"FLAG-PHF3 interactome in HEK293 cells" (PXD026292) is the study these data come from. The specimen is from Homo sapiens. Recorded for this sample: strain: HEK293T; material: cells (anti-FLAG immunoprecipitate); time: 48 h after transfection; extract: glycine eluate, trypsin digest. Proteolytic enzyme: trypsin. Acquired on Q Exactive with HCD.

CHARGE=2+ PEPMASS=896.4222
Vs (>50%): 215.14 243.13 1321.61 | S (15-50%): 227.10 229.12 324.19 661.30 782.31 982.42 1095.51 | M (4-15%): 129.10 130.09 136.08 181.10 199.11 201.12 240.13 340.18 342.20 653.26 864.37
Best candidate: EIVEPELSIEVC(+45.99)EEK
ID confidence: confident
Monoisotopic mass: 1790.8318 Da
Matched intensity: 94%
Bond coverage: 7 of 14
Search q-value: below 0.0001
From protein: Cytoskeleton-associated protein 5 (CKAP5, Q14008)
Labelled peaks: y5 = 653.26, y6 = 782.31, y8 = 982.42, y9 = 1095.51, y11 = 1321.61, y11(2+) = 661.30, b2 = 243.13, b3 = 342.20, y1-H2O = 129.10, y1-NH3 = 130.09, b3-H2O = 324.19, a2 = 215.14, int EP-CO = 199.11, int LS = 201.12, int EP = 227.10, int VE = 229.12, int PEL = 340.18